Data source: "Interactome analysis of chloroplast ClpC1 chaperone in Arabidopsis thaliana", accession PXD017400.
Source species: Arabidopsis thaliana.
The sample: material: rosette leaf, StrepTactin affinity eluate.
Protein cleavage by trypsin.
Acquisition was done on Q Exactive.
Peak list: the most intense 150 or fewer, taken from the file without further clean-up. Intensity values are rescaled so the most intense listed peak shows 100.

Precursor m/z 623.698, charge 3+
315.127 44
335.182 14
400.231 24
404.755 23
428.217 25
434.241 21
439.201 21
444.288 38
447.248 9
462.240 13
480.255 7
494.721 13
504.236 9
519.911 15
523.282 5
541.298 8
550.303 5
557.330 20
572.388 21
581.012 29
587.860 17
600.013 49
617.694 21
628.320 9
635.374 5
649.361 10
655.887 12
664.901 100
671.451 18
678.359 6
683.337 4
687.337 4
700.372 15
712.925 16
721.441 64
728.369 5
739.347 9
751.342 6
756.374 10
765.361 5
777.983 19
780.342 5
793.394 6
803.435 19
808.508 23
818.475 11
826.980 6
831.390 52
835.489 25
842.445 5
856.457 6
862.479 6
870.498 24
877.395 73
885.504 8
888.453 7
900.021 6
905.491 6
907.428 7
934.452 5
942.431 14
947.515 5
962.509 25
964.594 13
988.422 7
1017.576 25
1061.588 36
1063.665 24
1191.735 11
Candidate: AGADIIHQVGVHVKPISK (confidence 0.99)
Modifications: none | Molecular formula: C84H141N25O23 | Theoretical neutral mass: 1868.0632 Da | Matched intensity: 56% | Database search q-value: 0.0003
Annotated peaks: 444.29 [y4], 572.39 [y5], 671.45 [y6], 808.51 [y7], 404.76 [y7(2+)], 964.59 [y9], 1063.67 [y10], 1191.74 [y11], 664.90 [y12(2+)], 721.44 [y13(2+)], 777.98 [y14(2+)], 835.49 [y15(2+)], 557.33 [y15(3+)], 581.01 [y16(3+)], 315.13 [b4], 428.22 [b5], 541.30 [b6], 678.36 [b7], 905.49 [b9], 962.51 [b10], 1061.59 [b11], 649.36 [b13(2+)], 818.48 [b16(2+)], 587.86 [y11-NH3(2+)], 655.89 [y12-H2O(2+)], 712.93 [y13-NH3(2+)], 826.98 [y15-NH3(2+)], 523.28 [b6-H2O], 888.45 [b9-NH3], 617.69 [parent-H2O(3+)]